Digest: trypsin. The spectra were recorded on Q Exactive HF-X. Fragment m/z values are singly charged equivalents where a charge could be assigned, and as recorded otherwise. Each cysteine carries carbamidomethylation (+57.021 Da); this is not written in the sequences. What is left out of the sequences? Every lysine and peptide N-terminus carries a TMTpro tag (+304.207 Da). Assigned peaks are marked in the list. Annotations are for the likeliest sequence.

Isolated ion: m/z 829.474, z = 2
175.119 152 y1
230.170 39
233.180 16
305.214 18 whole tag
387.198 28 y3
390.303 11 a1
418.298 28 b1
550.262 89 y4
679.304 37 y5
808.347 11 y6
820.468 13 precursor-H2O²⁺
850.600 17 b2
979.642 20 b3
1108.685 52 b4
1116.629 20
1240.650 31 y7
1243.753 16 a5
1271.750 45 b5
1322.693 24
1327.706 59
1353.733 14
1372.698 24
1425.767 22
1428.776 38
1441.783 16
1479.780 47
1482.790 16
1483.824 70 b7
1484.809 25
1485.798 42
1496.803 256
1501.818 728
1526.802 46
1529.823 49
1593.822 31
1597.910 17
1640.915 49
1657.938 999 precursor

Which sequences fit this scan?
IKEEYPDR
Assignment confidence: 99%

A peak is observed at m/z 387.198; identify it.
The identity of the m/z 387.198 peak is y3: the last 3 residues (PDR), charge 1+.

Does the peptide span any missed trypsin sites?
The count is 1, after K2.

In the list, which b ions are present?
b1, b2, b3, b4, b5 and b7.

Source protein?
Tubulin beta chain (LOC103064212, A0A9F2W9L4), residues 155 to 162.